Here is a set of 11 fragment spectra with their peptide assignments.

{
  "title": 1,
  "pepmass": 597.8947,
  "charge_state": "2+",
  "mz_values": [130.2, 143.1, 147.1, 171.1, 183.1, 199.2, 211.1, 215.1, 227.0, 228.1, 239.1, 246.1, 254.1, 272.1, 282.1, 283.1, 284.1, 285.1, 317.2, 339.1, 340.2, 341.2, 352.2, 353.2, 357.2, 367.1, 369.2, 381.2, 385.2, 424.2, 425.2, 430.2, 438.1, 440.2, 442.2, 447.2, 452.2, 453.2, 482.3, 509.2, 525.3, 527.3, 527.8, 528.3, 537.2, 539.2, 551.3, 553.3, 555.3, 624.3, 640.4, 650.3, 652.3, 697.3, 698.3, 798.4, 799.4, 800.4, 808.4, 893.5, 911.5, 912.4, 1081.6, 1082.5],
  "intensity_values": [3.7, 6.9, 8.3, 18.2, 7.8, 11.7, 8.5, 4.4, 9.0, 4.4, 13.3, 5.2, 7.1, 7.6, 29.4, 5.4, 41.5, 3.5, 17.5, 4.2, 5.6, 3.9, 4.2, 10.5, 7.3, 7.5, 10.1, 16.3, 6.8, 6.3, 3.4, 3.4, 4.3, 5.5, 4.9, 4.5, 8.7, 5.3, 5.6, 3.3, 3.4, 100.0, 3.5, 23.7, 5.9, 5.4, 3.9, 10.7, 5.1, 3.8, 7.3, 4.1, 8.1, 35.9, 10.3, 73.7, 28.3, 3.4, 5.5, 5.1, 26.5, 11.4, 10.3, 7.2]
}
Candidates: {"IGLLTGIPIAVK": "almost certain, 99%"}
PTMs: none
Cleavages seen: 11 of 11
Peak labels: 147.1 = y1; 246.1 = y2; 317.2 = y3; 430.2 = y4; 527.3 = y5; 697.3 = y7; 798.4 = y8; 911.5 = y9; 1081.6 = y11; 171.1 = b2; 284.1 = b3; 555.3 = b6; 509.2 = y5-H2O; 893.5 = y9-H2O; 537.2 = b6-H2O; 650.3 = b7-H2O; 143.1 = a2; 369.2 = a4; 698.3 = y7 isotope; 799.4 = y8 isotope; 912.4 = y9 isotope; 1082.5 = y11 isotope

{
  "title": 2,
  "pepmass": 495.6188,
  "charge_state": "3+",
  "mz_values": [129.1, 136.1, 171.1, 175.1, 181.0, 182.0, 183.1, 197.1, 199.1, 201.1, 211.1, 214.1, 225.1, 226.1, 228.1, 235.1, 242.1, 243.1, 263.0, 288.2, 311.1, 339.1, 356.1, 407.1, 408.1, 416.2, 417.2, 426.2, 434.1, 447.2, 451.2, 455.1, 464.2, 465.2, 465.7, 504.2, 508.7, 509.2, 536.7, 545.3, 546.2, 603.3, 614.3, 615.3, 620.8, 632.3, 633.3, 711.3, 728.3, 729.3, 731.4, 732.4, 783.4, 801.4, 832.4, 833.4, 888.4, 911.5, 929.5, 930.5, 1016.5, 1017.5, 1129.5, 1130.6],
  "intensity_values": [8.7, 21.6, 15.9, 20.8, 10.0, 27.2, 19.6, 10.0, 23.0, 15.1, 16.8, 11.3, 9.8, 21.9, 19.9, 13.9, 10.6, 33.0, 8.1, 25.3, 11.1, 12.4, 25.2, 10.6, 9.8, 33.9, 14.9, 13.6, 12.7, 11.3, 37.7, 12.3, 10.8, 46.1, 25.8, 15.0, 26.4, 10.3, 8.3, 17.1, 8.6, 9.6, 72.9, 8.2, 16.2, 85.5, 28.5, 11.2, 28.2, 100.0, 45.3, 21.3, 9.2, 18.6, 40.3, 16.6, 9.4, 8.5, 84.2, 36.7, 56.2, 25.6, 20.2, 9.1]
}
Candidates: {"INQLSPTVSEIRK": "almost certain, 99%"}
PTMs: none
Cleavages seen: 9 of 12
Peak labels: 416.2 = y3; 545.3 = y4; 632.3 = y5; 731.4 = y6; 832.4 = y7; 929.5 = y8; 465.2 = y8^2+; 1016.5 = y9; 508.7 = y9^2+; 1129.5 = y10; 228.1 = b2; 356.1 = b3; 129.1 = y1-H2O; 614.3 = y5-H2O; 911.5 = y8-H2O; 211.1 = b2-NH3; 339.1 = b3-NH3; 451.2 = b4-H2O; 633.3 = y5 isotope; 732.4 = y6 isotope; 833.4 = y7 isotope; 930.5 = y8 isotope; 1017.5 = y9 isotope; 1130.6 = y10 isotope

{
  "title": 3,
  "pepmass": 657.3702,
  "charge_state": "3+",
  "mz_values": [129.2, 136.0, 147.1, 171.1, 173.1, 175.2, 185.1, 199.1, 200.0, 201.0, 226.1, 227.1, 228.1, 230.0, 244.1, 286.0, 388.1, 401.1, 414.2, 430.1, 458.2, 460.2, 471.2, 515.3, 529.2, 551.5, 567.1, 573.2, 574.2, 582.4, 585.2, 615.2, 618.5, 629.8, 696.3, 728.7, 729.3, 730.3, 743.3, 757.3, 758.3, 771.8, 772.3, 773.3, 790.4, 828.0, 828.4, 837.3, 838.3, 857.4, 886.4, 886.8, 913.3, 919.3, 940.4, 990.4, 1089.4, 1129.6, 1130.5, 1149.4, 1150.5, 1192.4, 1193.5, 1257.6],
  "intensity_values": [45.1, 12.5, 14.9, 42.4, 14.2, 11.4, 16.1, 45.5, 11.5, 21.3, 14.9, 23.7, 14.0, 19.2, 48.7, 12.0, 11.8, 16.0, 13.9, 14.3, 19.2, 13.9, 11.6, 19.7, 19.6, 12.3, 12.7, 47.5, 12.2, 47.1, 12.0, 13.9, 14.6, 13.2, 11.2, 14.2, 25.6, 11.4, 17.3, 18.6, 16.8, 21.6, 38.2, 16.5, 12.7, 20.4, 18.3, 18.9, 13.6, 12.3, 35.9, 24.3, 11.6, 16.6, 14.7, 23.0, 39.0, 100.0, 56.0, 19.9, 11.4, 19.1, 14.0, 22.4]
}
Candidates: {"VVTQGEVKPGFVGVLSEPK": "almost certain, 99%"}
PTMs: none
Cleavages seen: 11 of 18
Peak labels: 147.1 = y1; 244.1 = y2; 460.2 = y4; 573.2 = y5; 729.3 = y7; 828.4 = y8; 1129.6 = y11; 1257.6 = y12; 629.8 = y12^2+; 743.3 = y14^2+; 772.3 = y15^2+; 886.4 = y17^2+; 199.1 = b2; 226.1 = y2-H2O; 227.1 = y2-NH3; 696.3 = b7-NH3; 790.4 = b16-H2O^2+; 171.1 = a2; 574.2 = y5 isotope; 730.3 = y7 isotope; 1130.5 = y11 isotope

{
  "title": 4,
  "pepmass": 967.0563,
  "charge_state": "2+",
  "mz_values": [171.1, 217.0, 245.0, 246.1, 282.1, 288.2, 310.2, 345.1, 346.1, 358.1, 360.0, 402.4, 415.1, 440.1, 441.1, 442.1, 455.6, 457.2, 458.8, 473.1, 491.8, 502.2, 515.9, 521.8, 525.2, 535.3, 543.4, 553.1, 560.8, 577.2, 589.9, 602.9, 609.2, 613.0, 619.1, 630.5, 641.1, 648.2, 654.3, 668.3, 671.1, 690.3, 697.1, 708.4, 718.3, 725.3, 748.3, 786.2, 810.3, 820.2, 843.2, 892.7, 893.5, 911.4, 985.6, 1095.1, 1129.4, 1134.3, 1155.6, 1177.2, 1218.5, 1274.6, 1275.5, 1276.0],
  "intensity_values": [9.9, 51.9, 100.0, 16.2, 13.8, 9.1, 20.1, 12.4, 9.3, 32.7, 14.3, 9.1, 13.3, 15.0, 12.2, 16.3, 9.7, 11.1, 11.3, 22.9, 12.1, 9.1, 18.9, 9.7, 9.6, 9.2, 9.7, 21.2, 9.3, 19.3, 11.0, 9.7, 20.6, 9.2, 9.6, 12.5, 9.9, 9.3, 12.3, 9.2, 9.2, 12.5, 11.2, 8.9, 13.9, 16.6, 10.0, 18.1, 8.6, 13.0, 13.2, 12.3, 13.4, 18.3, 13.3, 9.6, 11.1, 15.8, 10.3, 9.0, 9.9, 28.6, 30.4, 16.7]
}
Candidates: {"DSVPFLPIATGIISYIVK": "highly likely, 90%"}
PTMs: none
Cleavages seen: 3 of 17
Peak labels: 609.2 = y5; 892.7 = y8; 1274.6 = y12

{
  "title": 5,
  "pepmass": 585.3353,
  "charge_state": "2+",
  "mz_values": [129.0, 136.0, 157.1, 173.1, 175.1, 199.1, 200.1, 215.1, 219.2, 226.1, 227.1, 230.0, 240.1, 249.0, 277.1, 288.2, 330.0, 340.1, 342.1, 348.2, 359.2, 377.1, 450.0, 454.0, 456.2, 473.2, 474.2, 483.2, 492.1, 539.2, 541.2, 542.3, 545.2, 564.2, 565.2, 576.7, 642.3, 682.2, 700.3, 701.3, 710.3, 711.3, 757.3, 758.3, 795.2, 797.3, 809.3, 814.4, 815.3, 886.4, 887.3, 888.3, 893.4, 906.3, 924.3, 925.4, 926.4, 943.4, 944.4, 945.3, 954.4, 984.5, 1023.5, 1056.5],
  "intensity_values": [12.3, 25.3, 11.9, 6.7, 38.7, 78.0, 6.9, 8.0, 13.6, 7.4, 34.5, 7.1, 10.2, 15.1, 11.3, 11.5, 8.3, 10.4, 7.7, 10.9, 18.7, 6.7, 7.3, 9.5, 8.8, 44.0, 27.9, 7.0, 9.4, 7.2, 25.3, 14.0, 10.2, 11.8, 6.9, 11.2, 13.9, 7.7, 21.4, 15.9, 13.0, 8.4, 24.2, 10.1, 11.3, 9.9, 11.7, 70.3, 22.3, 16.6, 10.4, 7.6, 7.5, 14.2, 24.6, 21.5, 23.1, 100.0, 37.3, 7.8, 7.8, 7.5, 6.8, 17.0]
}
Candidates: {"LLENNINAIR": "almost certain, 99%"}
PTMs: none
Cleavages seen: 8 of 9
Peak labels: 175.1 = y1; 288.2 = y2; 359.2 = y3; 473.2 = y4; 700.3 = y6; 814.4 = y7; 943.4 = y8; 1056.5 = y9; 227.1 = b2; 157.1 = y1-H2O; 342.1 = y3-NH3; 456.2 = y4-NH3; 797.3 = y7-NH3; 926.4 = y8-NH3; 199.1 = a2; 815.3 = y7 isotope; 944.4 = y8 isotope

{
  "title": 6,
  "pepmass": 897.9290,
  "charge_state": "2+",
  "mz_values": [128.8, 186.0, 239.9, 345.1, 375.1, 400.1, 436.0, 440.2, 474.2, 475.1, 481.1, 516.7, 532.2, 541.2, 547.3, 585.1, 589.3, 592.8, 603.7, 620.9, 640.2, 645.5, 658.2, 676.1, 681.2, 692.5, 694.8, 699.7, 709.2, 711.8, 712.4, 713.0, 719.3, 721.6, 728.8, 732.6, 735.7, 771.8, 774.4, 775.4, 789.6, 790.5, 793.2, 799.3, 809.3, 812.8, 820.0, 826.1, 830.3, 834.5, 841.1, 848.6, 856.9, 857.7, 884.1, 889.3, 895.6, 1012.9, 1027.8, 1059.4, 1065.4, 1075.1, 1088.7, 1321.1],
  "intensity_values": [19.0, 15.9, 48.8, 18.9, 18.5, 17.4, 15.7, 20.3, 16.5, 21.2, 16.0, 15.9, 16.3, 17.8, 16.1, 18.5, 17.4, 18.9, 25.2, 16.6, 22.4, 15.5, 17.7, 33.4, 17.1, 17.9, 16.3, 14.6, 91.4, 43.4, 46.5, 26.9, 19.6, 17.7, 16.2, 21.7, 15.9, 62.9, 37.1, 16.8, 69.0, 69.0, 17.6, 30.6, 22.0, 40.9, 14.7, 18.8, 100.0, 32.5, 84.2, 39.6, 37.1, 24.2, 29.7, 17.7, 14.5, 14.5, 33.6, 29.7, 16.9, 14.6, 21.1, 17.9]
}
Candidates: {"QQSQEEQYSNVVDLK": "highly likely, 90%"}
PTMs: none
Cleavages seen: 4 of 14
Peak labels: 375.1 = y3; 474.2 = y4; 774.4 = y7; 1065.4 = y9; 712.4 = b6-H2O; 889.3 = p-H2O^2+; 775.4 = y7 isotope

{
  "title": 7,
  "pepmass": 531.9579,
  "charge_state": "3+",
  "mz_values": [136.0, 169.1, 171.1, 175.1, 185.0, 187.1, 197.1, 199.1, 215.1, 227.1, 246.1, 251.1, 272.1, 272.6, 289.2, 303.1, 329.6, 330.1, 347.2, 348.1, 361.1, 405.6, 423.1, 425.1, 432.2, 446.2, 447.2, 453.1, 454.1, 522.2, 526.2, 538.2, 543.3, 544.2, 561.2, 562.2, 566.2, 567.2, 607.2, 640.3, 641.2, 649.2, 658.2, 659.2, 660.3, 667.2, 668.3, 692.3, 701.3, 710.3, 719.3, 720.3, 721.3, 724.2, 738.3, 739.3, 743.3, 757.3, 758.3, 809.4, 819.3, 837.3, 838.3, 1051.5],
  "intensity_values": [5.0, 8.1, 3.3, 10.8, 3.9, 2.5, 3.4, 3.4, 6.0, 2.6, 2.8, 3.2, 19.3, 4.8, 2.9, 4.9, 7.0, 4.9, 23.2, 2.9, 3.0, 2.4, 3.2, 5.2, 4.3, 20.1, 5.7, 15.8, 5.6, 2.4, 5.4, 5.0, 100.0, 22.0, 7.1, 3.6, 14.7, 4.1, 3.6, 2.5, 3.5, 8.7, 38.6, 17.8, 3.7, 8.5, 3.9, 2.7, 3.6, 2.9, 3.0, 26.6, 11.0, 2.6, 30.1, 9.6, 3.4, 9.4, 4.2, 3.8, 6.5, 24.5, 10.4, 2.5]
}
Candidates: {"SDIHLTAVVDPVTAR": "almost certain, 99%"}
PTMs: none
Cleavages seen: 11 of 14
Peak labels: 175.1 = y1; 246.1 = y2; 347.2 = y3; 446.2 = y4; 543.3 = y5; 272.1 = y5^2+; 658.2 = y6; 329.6 = y6^2+; 757.3 = y7; 453.1 = b4; 227.1 = b4^2+; 566.2 = b5; 667.2 = b6; 738.3 = b7; 837.3 = b8; 1051.5 = b10; 641.2 = y6-NH3; 185.0 = b2-H2O; 649.2 = b6-H2O; 720.3 = b7-H2O; 819.3 = b8-H2O; 425.1 = a4; 538.2 = a5; 447.2 = y4 isotope; 454.1 = b4 isotope; 544.2 = y5 isotope; 567.2 = b5 isotope; 659.2 = y6 isotope; 668.3 = b6 isotope; 721.3 = b7-H2O isotope; 739.3 = b7 isotope; 758.3 = y7 isotope; 838.3 = b8 isotope

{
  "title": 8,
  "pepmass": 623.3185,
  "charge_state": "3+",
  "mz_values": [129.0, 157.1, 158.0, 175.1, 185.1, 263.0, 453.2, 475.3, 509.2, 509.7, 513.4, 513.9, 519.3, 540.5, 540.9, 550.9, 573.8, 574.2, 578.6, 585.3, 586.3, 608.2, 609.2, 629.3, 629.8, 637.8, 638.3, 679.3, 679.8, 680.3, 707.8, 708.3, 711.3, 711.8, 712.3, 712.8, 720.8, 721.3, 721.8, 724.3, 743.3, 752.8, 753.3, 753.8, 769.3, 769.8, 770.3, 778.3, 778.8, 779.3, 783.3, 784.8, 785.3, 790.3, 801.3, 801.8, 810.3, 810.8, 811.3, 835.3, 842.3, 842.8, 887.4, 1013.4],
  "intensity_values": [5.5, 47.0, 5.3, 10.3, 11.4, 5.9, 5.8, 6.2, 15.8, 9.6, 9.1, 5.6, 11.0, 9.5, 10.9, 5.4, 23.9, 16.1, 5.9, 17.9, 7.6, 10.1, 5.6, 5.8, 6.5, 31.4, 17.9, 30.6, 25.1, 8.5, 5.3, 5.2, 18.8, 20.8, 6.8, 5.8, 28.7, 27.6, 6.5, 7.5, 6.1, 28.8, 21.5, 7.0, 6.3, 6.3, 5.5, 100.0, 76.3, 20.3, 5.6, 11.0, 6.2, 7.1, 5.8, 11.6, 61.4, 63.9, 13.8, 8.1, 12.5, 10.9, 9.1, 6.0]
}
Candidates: {"ALDM(ox)M(ox)QELYRPLVTR": "almost certain, 99%"}
PTMs: oxidation on M4 and oxidation on M5
Cleavages seen: 8 of 14
Peak labels: 175.1 = y1; 585.3 = y5; 509.2 = y8^2+; 573.8 = y9^2+; 637.8 = y10^2+; 711.8 = y11^2+; 784.8 = y12^2+; 842.3 = y13^2+; 185.1 = b2; 157.1 = a2 or y1-H2O; 586.3 = y5 isotope

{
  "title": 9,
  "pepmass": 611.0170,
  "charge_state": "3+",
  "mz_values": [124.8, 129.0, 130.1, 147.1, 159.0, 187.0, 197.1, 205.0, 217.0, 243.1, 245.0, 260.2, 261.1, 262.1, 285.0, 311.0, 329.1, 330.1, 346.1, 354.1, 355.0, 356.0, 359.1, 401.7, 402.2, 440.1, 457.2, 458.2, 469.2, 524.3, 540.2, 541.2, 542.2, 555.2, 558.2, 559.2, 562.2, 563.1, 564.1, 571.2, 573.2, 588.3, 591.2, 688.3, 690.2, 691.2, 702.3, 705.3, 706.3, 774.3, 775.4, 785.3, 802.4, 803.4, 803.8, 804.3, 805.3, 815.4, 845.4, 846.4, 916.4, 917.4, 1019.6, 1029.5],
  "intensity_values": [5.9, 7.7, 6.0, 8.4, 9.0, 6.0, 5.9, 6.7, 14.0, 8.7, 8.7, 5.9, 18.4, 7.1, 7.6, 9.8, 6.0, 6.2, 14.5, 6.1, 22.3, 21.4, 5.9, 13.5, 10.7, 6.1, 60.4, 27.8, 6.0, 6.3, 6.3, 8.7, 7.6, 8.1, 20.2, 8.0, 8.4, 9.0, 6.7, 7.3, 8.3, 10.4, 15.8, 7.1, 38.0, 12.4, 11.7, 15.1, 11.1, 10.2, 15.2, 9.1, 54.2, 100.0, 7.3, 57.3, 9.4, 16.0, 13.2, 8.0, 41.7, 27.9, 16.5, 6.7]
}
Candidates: {"KGEEFVLILPFTPVNK": "almost certain, 99%"}
PTMs: none
Cleavages seen: 10 of 15
Peak labels: 147.1 = y1; 261.1 = y2; 457.2 = y4; 558.2 = y5; 705.3 = y6; 802.4 = y7; 401.7 = y7^2+; 571.2 = y10^2+; 591.2 = b5; 690.2 = b6; 346.1 = b6^2+; 803.4 = b7; 916.4 = b8; 1029.5 = b9; 129.0 = y1-H2O; 243.1 = y2-H2O; 440.1 = y4-NH3; 540.2 = y5-H2O; 541.2 = y5-NH3; 573.2 = b5-H2O; 775.4 = a7; 785.3 = b7-H2O or y7-NH3; 559.2 = y5 isotope; 691.2 = b6 isotope; 917.4 = b8 isotope

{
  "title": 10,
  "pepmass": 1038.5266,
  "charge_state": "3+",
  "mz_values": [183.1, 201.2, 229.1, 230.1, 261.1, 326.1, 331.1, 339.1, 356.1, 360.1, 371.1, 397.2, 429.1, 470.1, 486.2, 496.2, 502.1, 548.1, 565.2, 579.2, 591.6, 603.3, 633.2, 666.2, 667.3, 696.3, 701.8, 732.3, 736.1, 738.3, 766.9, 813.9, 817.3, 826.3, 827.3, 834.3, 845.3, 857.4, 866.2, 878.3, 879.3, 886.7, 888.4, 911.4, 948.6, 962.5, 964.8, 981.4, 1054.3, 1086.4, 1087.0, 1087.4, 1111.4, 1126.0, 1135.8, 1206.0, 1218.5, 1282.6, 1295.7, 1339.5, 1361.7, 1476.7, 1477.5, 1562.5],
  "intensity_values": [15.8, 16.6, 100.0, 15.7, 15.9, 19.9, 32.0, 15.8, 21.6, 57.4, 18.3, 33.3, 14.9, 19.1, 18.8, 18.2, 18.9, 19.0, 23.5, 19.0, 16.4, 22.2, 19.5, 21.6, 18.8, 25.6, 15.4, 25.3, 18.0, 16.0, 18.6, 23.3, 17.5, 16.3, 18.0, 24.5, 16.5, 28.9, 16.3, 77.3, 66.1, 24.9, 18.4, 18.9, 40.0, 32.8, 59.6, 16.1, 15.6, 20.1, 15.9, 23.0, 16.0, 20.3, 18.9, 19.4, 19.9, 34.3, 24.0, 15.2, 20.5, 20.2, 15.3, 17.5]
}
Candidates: {"VEMINQQVPDLALSVHYNALPDYGDALK": "highly likely, 90%"}
PTMs: none
Cleavages seen: 9 of 27
Peak labels: 331.1 = y3; 666.2 = y6; 878.3 = y8; 496.2 = y9^2+; 1339.5 = y12; 1476.7 = y13; 1086.4 = y20^2+; 962.5 = y26^3+; 229.1 = b2; 360.1 = b3; 486.2 = y5-NH3; 826.3 = b7-NH3; 888.4 = y16^2+ or b16^2+; 1477.5 = y13 isotope

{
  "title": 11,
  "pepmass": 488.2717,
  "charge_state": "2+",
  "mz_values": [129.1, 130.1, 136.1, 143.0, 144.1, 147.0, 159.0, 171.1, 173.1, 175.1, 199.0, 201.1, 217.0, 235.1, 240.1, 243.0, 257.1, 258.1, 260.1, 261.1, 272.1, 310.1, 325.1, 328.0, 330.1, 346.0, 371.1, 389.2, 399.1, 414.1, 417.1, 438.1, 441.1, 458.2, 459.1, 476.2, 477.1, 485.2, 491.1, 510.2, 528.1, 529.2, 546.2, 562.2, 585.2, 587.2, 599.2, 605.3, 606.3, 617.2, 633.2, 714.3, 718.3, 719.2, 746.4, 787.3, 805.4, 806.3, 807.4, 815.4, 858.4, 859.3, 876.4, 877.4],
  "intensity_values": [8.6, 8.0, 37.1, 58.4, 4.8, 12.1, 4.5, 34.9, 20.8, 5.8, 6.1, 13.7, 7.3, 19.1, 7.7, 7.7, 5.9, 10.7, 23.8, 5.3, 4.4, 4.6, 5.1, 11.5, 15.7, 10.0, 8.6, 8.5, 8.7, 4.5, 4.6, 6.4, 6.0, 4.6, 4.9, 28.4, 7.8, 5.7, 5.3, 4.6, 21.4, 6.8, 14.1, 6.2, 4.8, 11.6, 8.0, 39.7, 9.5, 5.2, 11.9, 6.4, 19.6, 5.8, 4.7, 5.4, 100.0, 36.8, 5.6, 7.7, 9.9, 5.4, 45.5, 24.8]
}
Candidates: {"VASLESEIK": "almost certain, 99%"}
PTMs: none
Cleavages seen: 8 of 8
Peak labels: 147.0 = y1; 260.1 = y2; 389.2 = y3; 476.2 = y4; 605.3 = y5; 718.3 = y6; 805.4 = y7; 876.4 = y8; 171.1 = b2; 258.1 = b3; 371.1 = b4; 587.2 = b6; 129.1 = y1-H2O; 458.2 = y4-H2O; 459.1 = y4-NH3; 787.3 = y7-H2O; 858.4 = y8-H2O; 240.1 = b3-H2O; 143.0 = a2; 477.1 = y4 isotope; 606.3 = y5 isotope; 719.2 = y6 isotope; 806.3 = y7 isotope; 877.4 = y8 isotope

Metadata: Material from Trichodesmium erythraeum IMS101 was analysed. Sample details: strain: IMS101. Proteins were cut into peptides with trypsin. Mass spectrometer used: Orbitrap Fusion. Fragment masses are of low resolution, good to about 0.5 m/z.